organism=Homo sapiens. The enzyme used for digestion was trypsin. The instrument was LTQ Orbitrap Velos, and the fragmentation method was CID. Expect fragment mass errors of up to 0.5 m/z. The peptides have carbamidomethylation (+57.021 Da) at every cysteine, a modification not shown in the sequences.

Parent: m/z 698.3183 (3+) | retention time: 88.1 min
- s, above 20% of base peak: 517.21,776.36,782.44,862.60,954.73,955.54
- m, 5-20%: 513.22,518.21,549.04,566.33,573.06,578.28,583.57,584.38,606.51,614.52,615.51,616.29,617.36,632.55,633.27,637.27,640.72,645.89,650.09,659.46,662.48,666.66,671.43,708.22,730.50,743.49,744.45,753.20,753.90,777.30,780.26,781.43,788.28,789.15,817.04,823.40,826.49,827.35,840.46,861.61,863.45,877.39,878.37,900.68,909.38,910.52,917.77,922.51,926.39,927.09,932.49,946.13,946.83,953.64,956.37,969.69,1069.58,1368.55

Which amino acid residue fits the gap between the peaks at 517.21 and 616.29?
Gap of 99.08 observed, consistent with residue mass 99.07 for valine (V).

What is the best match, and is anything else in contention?
ALGQAFHPSCFTCVTCAR[Label:13C(6)15N(4)]
Estimated confidence: 0.99
Next best: none

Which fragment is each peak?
{"y4": 517.21, "y4+i": 518.21, "y5": 616.29, "y5+i": 617.36, "b12²⁺": 659.46, "y12²⁺": 753.20, "y6": 776.36, "y6+i": 777.30, "y14²⁺": 862.60, "y7": 877.39, "y7+i": 878.37, "b9": 909.38, "b16-H2O²⁺": 910.52, "y15²⁺": 926.39, "b17-H2O²⁺ or y16-H2O²⁺": 946.13, "y16²⁺ or b17²⁺": 954.73, "b10": 1069.58, "y11": 1368.55}